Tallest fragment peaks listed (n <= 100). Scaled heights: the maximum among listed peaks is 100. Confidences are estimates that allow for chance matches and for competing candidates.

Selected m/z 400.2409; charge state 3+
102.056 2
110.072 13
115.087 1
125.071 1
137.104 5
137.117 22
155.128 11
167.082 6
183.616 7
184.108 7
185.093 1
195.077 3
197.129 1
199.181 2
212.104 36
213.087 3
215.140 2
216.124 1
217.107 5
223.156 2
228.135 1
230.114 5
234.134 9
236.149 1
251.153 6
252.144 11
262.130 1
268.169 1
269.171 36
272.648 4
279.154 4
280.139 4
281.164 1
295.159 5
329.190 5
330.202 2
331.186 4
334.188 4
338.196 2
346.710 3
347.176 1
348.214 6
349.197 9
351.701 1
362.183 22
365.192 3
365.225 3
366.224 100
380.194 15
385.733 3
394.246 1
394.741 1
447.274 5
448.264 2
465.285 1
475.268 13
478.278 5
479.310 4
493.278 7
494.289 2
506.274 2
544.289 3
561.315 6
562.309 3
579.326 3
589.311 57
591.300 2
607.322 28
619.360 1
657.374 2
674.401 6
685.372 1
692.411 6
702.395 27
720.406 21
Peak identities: 155.13 = y1 +K(+8) | 269.17 = y2 +N | 366.22 = y3 +P | 183.62 = y3^2+ | 479.31 = y4 +I | 380.19 = b3 +ELH | 493.28 = b4 +I | 607.32 = b5 +N | 720.41 = b6 +L | 137.12 = y1-H2O | 252.14 = y2-NH3 | 348.21 = y3-H2O | 349.20 = y3-NH3 | 362.18 = b3-H2O | 475.27 = b4-H2O | 589.31 = b5-H2O | 295.16 = b5-H2O^2+ | 702.40 = b6-H2O | 351.70 = b6-H2O^2+ | 102.06 = a1 | 215.14 = a2 | 465.29 = a4 | 579.33 = a5 | 692.41 = a6 | 184.11 = internal-PN-CO | 212.10 = internal-PN | 223.16 = internal-LH-CO | 228.14 = internal-IN | 251.15 = internal-LH | 365.19 = internal-HIN | 478.28 = internal-LHIN | 110.07 = H immonium
First choice: ELHINLIPNK(+8)
Confidence: 99%
Modifications: a heavy SILAC label on K10; Chemical formula: C48[13C]6H91N13[15N]2O15; Monoisotopic mass: 1197.6961 Da; Precursor mass error: +4.0 ppm; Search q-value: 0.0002; Observed mass: 1197.701 Da; Order taken from the database: E1-H3

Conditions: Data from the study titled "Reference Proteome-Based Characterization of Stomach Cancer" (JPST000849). Origin (species): Homo sapiens. Gastric cancer cell lysates mixed with a heavy SILAC-labelled reference proteome, digested, peptides fractionated, and fractions analysed by LC-MS/MS on a Q Exactive. Peptides were generated by digestion with trypsin. Fragmentation by HCD; spectra measured on Q Exactive.